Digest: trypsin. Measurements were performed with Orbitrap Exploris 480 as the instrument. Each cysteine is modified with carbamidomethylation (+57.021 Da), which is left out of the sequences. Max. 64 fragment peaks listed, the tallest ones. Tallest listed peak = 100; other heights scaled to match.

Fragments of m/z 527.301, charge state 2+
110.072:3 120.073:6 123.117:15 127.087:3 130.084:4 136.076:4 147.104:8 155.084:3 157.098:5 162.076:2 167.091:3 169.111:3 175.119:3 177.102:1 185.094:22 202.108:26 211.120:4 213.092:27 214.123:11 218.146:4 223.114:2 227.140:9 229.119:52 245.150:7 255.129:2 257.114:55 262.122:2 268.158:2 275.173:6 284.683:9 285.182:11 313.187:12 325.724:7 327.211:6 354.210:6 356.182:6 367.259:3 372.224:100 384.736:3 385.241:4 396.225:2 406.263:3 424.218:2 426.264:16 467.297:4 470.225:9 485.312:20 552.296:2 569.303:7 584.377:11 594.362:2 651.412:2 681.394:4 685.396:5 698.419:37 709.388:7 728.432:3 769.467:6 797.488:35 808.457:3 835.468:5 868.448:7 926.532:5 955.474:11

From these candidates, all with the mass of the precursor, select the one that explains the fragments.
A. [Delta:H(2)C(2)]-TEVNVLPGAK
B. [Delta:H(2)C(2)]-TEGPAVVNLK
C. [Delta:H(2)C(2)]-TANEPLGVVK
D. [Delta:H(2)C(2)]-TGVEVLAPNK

Answer A: [Delta:H(2)C(2)]-TEVNVLPGAK. A count of matched b and y ions gives 10 for A, 3 for B, 1 for C and 2 for D.

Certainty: fairly confident
Labelled peaks: 130.08 is y1-NH3; 229.12 is a2; 257.11 is b2; 275.17 is y3; 313.19 is internal VNV; 356.18 is b3; 372.22 is y4; 470.23 is b4; 485.31 is y5; 584.38 is y6; 681.39 is y7-NH3; 698.42 is y7; 797.49 is y8; 926.53 is y9